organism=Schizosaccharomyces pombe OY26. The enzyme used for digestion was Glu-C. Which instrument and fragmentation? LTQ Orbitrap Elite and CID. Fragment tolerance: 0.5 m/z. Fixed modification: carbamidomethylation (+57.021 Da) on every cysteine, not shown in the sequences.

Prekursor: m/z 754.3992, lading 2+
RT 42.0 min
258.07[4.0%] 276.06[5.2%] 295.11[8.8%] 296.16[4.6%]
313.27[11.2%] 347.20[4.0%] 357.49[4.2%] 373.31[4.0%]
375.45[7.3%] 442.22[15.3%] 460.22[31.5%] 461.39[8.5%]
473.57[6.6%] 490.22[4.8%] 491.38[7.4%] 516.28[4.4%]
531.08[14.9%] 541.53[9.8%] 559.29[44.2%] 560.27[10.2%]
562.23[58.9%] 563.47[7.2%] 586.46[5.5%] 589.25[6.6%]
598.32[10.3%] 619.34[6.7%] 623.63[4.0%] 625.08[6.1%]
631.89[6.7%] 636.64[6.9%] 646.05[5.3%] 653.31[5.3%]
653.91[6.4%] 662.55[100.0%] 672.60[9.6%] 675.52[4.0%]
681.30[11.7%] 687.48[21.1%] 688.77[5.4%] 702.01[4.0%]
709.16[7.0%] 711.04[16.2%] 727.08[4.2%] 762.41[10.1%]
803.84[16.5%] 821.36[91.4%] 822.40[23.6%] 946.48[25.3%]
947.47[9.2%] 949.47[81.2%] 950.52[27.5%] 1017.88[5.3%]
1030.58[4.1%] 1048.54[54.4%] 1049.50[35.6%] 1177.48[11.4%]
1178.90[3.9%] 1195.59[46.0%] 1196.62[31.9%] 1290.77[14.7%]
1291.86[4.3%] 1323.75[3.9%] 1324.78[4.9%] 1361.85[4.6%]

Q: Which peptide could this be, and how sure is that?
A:
1. SPKFVKSGDACIAK - confident, 99%

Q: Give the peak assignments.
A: b3-H2O+ 295.11 | b3+ or y3-H2O+ 313.27 | b4-H2O+ 442.22 | b4+ 460.22 | b4+ iso1 461.39 | y4+ 491.38 | b5+ 559.29 | b5+ iso1 560.27 | y5+ 562.23 | y11++ 598.32 | y12++ 662.55 | b13++ 681.30 | b6+ 687.48 | y13++ 711.04 | y8+ 821.36 | y8+ iso1 822.40 | b9+ 946.48 | b9+ iso1 947.47 | y9+ 949.47 | y9+ iso1 950.52 | y10-H2O+ 1030.58 | y10+ 1048.54 | y10+ iso1 1049.50 | b11+ 1177.48 | y11+ 1195.59 | y11+ iso1 1196.62 | b12+ 1290.77 | b12+ iso1 1291.86 | y12+ 1323.75

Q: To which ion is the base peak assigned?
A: m/z 662.55 is due to y12++, that is, the last 12 residues (KFVKSGDACIAK), charge 2+.

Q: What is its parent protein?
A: Elongation factor 1-alpha-A (tef101, P0CT53), residues 388 to 401; number of other genes with the same peptide: 1.